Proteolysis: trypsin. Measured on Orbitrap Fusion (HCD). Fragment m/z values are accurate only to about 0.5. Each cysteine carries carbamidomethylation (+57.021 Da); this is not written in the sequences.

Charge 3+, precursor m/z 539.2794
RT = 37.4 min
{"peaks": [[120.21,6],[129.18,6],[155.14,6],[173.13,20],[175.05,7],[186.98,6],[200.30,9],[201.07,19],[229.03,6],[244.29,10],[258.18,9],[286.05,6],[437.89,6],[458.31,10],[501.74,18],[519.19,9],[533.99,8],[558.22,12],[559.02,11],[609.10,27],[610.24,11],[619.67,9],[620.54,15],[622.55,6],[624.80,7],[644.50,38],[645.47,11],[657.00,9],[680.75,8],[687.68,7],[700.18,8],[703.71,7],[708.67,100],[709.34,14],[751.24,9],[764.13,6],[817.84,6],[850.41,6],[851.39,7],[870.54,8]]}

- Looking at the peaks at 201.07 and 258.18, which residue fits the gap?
  A difference of 57.11 is observed; it matches glycine (G), residue mass 57.02.

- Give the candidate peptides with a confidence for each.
  AEGAATLSFGGRPPER, 0.99

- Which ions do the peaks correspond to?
  708.67: y14++, 644.50: y12++, 609.10: y11++, 173.13: a2+, 201.07: b2+, 501.74: y9++, 558.22: y10++, 458.31: y8++, 258.18: b3+, 657.00: b14++, 175.05: y1+, 120.21: Imm-F, 764.13: y15-H2O++, 286.05: y2-H2O+

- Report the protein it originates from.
  Uncharacterized protein (TK0001_0829, A0A2N9AJB0), residues 48 to 63 (not unique: other genes encoding it, 2).

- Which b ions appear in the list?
  b2, b3 and b14.

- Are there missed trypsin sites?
  Zero missed sites.

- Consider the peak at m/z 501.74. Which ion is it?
  m/z: 501.74 | Ion: y9++ | Description: the last 9 residues (SFGGRPPER), charge 2+